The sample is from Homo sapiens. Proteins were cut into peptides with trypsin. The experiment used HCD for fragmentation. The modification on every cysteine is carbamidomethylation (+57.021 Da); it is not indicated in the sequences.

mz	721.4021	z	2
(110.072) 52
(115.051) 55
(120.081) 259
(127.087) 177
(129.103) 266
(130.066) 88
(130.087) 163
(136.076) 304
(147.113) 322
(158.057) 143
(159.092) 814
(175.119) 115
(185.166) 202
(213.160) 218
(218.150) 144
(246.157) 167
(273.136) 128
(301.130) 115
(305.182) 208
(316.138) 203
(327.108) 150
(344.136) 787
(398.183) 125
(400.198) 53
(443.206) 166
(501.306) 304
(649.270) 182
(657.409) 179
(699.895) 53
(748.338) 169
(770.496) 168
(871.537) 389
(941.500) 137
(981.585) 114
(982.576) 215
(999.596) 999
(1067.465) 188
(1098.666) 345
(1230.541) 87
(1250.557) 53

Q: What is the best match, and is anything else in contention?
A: (+43.01)-NWVQTLRPVSAK
Conf.: 0.99

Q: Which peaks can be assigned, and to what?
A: 129.10 is y1-H2O, 130.09 is y1-NH3, 147.11 is y1, 158.06 is b1, 159.09 is immonium W, 218.15 is y2, 305.18 is y3, 316.14 is a2, 327.11 is b2-NH3, 344.14 is b2, 443.21 is b3, 501.31 is y5, 657.41 is y6, 770.50 is y7, 871.54 is y8, 941.50 is b7, 981.59 is y9-H2O, 982.58 is y9-NH3, 999.60 is y9, 1098.67 is y10

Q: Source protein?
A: Tripeptidyl-peptidase 2 (TPP2, P29144), residues 792 to 803.

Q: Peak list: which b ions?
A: b1, b2, b3 and b7.

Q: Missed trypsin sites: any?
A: There are none.

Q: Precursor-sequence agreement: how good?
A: Against the calculated m/z of 721.3991, the error is +4.1 ppm.